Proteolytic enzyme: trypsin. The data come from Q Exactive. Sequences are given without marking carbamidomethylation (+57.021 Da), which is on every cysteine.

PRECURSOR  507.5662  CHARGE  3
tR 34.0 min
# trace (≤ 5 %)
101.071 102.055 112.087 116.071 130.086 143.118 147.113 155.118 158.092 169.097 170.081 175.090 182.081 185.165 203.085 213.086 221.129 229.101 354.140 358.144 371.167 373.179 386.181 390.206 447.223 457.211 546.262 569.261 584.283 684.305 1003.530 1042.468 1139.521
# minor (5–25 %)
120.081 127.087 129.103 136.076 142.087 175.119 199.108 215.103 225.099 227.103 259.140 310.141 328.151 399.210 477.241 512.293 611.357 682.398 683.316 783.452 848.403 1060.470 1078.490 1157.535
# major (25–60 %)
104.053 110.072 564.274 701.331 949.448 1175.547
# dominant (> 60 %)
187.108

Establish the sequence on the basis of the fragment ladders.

With a charge of 3+, the precursor at m/z 507.5662 amounts to 1519.677 Da as a neutral molecule.

Stepping through the y ions from the C-terminus, beginning from water plus a proton (19.018):
y1 175.119: +156.101 = R
y3 390.206: +215.087 = a gap that could be N + T, or Q + S
y4 477.241: +87.035 = S
y5 564.274: +87.033 = S
y6 701.331: +137.057 = H
y7 848.403: +147.072 = F
y8 949.448: +101.045 = T
y9 1078.490: +129.042 = E
y10 1175.547: +97.057 = P
From the final y ion to the full peptide (MH+): 345.14 = an unread stretch

These steps get as far as <345.14>PETFHSS<215.087>R, leaving the gaps open.

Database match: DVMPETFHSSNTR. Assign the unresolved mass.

DVM accounts for the 345.14 gap (calc. 345.136).
NT accounts for the 215.087 gap (calc. 215.091).
Peptide mass: 1519.673 Da (calculated).

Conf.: very strong, 99%
Annotated peaks:
175.119,y1
390.206,y3
477.241,y4
564.274,y5
701.331,y6
848.403,y7
949.448,y8
1078.490,y9
1175.547,y10
215.103,b2
158.092,y1-NH3
259.140,y2-NH3
373.179,y3-NH3
546.262,y5-H2O
683.316,y6-H2O
684.305,y6-NH3
1060.470,y9-H2O
1157.535,y10-H2O
187.108,a2
199.108,int(PE-CO)
225.099,int(HS)
227.103,int(PE)
229.101,int(MP)
310.141,int(PET-H2O)
328.151,int(PET)
358.144,int(MPE)
386.181,int(TFH)
457.211,int(VMPE)
102.055,immonium E
104.053,immonium M
110.072,immonium H
112.087,immonium R-NH3
120.081,immonium F
Probably co-isolated: MAQNAGYTAVISHR [z=3] - b2 203.085, y3 399.210, y4 512.293, y6 682.398, y7 783.452, y9 1003.530